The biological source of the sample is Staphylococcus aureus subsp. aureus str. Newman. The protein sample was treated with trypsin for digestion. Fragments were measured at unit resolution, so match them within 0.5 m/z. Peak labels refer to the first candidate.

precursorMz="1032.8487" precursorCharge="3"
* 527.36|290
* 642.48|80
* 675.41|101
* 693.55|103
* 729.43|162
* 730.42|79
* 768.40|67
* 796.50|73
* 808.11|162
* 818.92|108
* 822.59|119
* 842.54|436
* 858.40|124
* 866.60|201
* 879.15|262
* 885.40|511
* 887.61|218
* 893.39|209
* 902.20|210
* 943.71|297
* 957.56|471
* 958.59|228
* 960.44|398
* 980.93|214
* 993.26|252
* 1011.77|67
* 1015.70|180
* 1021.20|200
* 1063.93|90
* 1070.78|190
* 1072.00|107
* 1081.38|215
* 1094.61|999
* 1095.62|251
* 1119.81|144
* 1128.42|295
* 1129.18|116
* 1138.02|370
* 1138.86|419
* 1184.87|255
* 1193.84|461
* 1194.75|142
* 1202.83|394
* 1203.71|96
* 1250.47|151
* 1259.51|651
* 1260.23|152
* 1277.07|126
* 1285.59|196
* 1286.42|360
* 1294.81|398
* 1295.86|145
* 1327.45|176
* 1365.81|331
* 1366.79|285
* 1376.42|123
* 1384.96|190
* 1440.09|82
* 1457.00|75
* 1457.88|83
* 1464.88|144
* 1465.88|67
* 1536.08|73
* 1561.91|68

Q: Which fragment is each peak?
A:
y4+: 527.36
y5+: 642.48
y6+: 729.43
y7+: 842.54
y8+: 957.56
y9+: 1094.61
y10+: 1193.84
y11+: 1294.81
y12+: 1365.81
y13+: 1464.88
y14+: 1536.08
y14++: 768.40
y15++: 818.92
y16++: 887.61
y18++: 980.93
y20++: 1081.38
y21++: 1138.02
y22++: 1202.83
y23++: 1259.51
y24+++: 885.40
y25++: 1384.96
b6+: 693.55
b7+: 822.59
b14+: 1561.91
b16++: 866.60
b17++: 902.20
b20++: 1070.78
b21++: 1128.42
b22++: 1184.87
b24++: 1285.59
b27++: 1457.00
b6-H2O+: 675.41
b15-H2O++: 808.11
b19-H2O++: 993.26
y24++ or b25-H2O++: 1327.45
y6+ 13C: 730.42
y8+ 13C: 958.59
y9+ 13C: 1095.62
y11+ 13C: 1295.86
y12+ 13C: 1366.79
y13+ 13C: 1465.88

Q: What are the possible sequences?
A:
#1 SLQDK(+8)LENSNGEHTAVATVHDISDTIQR(+10) (prob. 99%)

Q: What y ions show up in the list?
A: y4, y5, y6, y7, y8, y9, y10, y11, y12, y13, y14, y15, y16, y18, y20, y21, y22, y23, y24 and y25.

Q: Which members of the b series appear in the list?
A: b6, b7, b14, b16, b17, b20, b21, b22, b24 and b27.